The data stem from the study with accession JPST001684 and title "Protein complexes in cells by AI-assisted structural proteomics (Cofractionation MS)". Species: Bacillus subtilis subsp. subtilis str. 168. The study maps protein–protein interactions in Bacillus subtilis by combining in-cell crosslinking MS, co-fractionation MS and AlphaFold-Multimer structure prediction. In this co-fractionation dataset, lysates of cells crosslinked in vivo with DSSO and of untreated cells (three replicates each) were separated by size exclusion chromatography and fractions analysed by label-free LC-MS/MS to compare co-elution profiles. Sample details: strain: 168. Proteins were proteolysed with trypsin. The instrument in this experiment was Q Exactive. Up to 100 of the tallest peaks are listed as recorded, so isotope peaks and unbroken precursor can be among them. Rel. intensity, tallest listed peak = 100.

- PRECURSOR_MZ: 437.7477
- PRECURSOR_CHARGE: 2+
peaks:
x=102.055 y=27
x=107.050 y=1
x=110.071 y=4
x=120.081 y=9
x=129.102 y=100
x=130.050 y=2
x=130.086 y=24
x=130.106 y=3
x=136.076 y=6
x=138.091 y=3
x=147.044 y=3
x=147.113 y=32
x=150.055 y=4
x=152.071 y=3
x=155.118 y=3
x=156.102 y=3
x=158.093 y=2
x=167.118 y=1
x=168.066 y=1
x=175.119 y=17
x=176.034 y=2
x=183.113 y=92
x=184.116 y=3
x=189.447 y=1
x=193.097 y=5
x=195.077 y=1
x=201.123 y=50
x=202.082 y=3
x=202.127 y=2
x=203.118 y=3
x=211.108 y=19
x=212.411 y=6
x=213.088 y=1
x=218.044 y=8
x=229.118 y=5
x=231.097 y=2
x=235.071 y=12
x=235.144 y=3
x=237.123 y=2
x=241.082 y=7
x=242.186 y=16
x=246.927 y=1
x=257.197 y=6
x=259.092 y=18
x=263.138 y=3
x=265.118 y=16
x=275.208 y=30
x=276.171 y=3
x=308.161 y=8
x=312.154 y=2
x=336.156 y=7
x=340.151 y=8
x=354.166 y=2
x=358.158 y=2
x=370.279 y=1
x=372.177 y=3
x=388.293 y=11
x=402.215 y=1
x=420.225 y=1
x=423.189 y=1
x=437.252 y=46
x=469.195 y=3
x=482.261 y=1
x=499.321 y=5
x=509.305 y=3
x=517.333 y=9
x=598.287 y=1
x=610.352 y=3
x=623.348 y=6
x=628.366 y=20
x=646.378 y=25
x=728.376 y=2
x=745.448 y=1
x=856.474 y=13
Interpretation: EVEELKK
Confidence: secure
Modified residues: none; Share of listed intensity explained: 52%; Backbone bonds with an ion: 6 of 6; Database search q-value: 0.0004; Neutral mass: 873.481 Da
Annotated peaks:
- y1-H2O, 129.102
- a2, 201.123
- y1, 147.113
- y2, 275.208
- a1, 102.055
- y5, 646.378
- y1-NH3, 130.086
- y5-H2O, 628.366
- b2-H2O, 211.108
- y3, 388.293
- y4, 517.333
- b3-H2O, 340.151
- y2-H2O, 257.197
- b2, 229.118
- y4-H2O, 499.321
- y1-H2O iso1, 130.106
- int(EEL), 372.177
- b4-H2O, 469.195
- b6, 728.376
- int(EEL-H2O), 354.166
- b3, 358.158
- a2 iso1, 202.127
- y3-H2O, 370.279
- y6, 745.448